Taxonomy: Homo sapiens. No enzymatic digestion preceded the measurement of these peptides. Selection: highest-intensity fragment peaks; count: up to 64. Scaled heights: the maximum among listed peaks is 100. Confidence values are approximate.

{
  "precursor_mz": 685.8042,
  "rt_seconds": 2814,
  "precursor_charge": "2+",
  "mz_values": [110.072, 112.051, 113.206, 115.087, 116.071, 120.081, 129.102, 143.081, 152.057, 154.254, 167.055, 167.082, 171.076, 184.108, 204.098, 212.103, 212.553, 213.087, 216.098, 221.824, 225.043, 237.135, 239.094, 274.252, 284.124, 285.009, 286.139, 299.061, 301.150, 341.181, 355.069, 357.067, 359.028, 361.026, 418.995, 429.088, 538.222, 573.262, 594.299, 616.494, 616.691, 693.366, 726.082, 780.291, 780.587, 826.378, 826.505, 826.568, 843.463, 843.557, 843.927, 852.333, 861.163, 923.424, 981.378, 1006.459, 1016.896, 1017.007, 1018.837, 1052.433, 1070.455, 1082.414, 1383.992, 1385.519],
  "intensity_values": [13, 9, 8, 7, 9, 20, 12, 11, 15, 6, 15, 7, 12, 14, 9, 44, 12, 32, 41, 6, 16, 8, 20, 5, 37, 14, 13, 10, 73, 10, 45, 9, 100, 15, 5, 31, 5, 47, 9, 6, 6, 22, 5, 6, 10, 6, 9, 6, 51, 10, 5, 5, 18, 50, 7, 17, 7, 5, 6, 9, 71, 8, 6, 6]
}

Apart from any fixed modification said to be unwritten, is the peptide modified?
Yes. Modification(s): oxidation on M10.

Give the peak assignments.
204.098,y2 +NA
301.150,y3 +P
216.098,b2 +TN
594.299,b6
693.366,b7 +V
923.424,b9 +DD
1070.455,b10 +M(ox)
284.124,y3-NH3
1006.459,b10-CH4SO
110.072,imm(H)

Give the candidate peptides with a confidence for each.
{"TNAVAHVDDM(ox)PNA": "99%"}

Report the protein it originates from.
Hemoglobin subunit alpha (HBA1, P69905), residues 68 to 80.

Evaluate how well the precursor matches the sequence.
That is an error of +0.5 ppm, since the calculated m/z is 685.8039.

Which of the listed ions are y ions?
y2 and y3.